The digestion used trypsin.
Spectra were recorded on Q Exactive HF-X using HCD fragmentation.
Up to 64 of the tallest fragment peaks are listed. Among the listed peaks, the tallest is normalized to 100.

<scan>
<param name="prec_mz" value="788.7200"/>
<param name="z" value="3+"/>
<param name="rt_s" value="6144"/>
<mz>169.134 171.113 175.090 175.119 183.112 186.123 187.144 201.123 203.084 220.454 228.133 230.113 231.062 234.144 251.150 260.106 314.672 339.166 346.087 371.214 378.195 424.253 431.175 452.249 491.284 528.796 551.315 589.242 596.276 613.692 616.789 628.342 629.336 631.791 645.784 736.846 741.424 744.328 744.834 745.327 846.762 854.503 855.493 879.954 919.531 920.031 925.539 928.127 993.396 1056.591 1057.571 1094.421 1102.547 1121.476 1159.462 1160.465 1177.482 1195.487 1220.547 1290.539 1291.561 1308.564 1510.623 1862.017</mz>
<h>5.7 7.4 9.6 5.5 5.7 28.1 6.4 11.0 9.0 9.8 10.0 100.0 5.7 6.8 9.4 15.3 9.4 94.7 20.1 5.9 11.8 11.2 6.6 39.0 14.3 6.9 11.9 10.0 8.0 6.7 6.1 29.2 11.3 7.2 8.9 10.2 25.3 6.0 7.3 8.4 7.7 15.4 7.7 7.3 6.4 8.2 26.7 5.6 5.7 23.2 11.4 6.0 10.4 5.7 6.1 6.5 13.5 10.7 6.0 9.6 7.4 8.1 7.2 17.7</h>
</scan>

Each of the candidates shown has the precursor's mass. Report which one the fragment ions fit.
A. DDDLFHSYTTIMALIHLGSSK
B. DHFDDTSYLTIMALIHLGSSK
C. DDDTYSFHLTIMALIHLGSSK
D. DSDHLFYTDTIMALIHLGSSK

A

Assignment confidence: 0.99
Peak identities: 628.342 -> y6, 925.539 -> y9, 741.424 -> y7, 1056.591 -> y10, 346.087 -> b3, 854.503 -> y8, 491.284 -> y5, 1177.482 -> b10-H2O, 378.195 -> y4, 1195.487 -> b10, 589.242 -> b10-H2O++, 1290.539 -> b11-H2O, 314.672 -> y6++, 645.784 -> b11-H2O++, 1308.564 -> b11, 879.954 -> y16++, 1510.623 -> b13, 528.796 -> y10++, 234.144 -> y2, 1094.421 -> b9, 371.214 -> y7++, 993.396 -> b8, 231.062 -> b2